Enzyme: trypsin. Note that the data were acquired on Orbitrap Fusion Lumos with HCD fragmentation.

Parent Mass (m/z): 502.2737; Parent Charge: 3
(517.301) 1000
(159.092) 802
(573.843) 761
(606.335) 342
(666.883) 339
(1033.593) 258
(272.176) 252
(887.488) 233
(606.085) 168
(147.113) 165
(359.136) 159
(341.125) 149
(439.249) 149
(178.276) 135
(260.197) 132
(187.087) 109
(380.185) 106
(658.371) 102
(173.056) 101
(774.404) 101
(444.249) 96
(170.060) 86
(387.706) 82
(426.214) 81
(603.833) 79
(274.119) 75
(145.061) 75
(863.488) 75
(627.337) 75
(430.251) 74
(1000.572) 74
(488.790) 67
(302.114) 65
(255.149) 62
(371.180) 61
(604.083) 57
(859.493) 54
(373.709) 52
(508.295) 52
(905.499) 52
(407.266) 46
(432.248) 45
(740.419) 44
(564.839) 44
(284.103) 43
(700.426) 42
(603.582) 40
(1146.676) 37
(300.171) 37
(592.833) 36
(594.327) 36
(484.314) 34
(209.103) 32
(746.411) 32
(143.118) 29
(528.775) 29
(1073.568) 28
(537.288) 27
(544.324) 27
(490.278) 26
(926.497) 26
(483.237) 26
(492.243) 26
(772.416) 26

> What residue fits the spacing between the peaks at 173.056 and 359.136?
The gap comes to 186.080. The residue that fits is tryptophan (W), residue mass 186.079.

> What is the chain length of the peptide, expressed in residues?
The peptide is 12 residues long.

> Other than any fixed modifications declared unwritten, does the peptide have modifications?
No, none.

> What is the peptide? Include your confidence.
1. GDWIGLYRHFLK - 0.99

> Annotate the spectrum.
147.113 -> y1, 260.197 -> y2, 407.266 -> y3, 544.324 -> y4, 700.426 -> y5, 863.488 -> y6, 432.248 -> y6(2+), 488.790 -> y7(2+), 1033.593 -> y8, 517.301 -> y8(2+), 1146.676 -> y9, 573.843 -> y9(2+), 666.883 -> y10(2+), 173.056 -> b2, 359.136 -> b3, 658.371 -> y10-NH3(2+), 341.125 -> b3-H2O, 145.061 -> a2, 272.176 -> int(WI-CO), 274.119 -> int(DW-CO), 300.171 -> int(WI), 302.114 -> int(DW), 490.278 -> int(GLYR), 159.092 -> immonium W

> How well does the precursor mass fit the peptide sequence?
The error is +0.4 ppm, given a calculated m/z of 502.2735.

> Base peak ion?
The peak at m/z 517.301 is assigned to y8(2+), which represents the last 8 residues (GLYRHFLK), charge 2+.

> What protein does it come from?
Protein DENND6A (DENND6A, Q8IWF6, Homo sapiens), residues 499 to 510.

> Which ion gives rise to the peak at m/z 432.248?
The signal at m/z 432.248 corresponds to y6(2+), namely the last 6 residues (YRHFLK), charge 2+.